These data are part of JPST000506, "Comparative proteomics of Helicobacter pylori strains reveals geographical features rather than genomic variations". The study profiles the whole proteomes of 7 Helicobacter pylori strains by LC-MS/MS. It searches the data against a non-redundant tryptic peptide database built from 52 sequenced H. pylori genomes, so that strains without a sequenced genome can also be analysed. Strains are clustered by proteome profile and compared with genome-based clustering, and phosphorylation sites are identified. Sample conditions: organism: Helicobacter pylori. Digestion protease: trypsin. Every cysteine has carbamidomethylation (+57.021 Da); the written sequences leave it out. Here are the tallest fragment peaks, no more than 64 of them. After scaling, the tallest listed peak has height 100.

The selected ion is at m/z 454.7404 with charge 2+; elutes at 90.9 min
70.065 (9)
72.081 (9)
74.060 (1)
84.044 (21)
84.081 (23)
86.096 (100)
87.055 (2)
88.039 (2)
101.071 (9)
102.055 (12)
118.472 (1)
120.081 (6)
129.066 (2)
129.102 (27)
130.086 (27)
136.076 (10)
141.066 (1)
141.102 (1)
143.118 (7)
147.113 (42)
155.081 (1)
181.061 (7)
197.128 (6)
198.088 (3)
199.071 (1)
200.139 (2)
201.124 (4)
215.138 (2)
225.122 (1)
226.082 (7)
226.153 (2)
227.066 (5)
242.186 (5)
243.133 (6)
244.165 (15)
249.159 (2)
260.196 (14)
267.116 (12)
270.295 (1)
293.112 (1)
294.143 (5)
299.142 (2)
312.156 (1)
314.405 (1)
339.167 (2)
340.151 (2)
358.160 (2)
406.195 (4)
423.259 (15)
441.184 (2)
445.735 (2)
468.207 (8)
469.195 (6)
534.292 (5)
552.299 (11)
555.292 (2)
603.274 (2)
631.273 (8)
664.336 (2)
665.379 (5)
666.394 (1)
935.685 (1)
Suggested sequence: QDLEYLK
P(correct): 99%
Other candidates: none found
Mods: none; Elemental formula: C41H65N9O14; Error: +1.3 ppm; Explained intensity: 77%; Bonds covered: 5 of 6; Protein: 4-hydroxy-3-methylbut-2-enyl diphosphate reductase (ispH, P65185); Observed mass: 907.466 Da; Order taken from the database: Q1-D2
Marked peaks:
70.065 (9) = none
72.081 (9) = none
74.060 (1) = none
84.044 (21) = imm. E-H2O
84.081 (23) = imm. K-NH3
86.096 (100) = imm. L/I
87.055 (2) = none
88.039 (2) = imm. D
101.071 (9) = a1
102.055 (12) = imm. E
118.472 (1) = none
120.081 (6) = none
129.066 (2) = none
129.102 (27) = y1-H2O
130.086 (27) = y1-NH3
136.076 (10) = imm. Y
141.066 (1) = none
141.102 (1) = none
143.118 (7) = none
147.113 (42) = y1
155.081 (1) = none
181.061 (7) = none
197.128 (6) = none
198.088 (3) = none
199.071 (1) = none
200.139 (2) = none
201.124 (4) = none
215.138 (2) = internal LE-CO
225.122 (1) = internal LE-H2O
226.082 (7) = b2-H2O
226.153 (2) = none
227.066 (5) = b2-NH3
242.186 (5) = y2-H2O
243.133 (6) = internal LE
244.165 (15) = none
249.159 (2) = none
260.196 (14) = y2
267.116 (12) = none
270.295 (1) = none
293.112 (1) = internal EY
294.143 (5) = none
299.142 (2) = none
312.156 (1) = none
314.405 (1) = none
339.167 (2) = b3-H2O
340.151 (2) = b3-NH3
358.160 (2) = internal DLE
406.195 (4) = internal LEY
423.259 (15) = y3
441.184 (2) = none
445.735 (2) = p-H2O^2+
468.207 (8) = b4-H2O
469.195 (6) = b4-NH3
534.292 (5) = y4-H2O
552.299 (11) = y4
555.292 (2) = none
603.274 (2) = none
631.273 (8) = b5-H2O
664.336 (2) = none
665.379 (5) = y5
666.394 (1) = none
935.685 (1) = none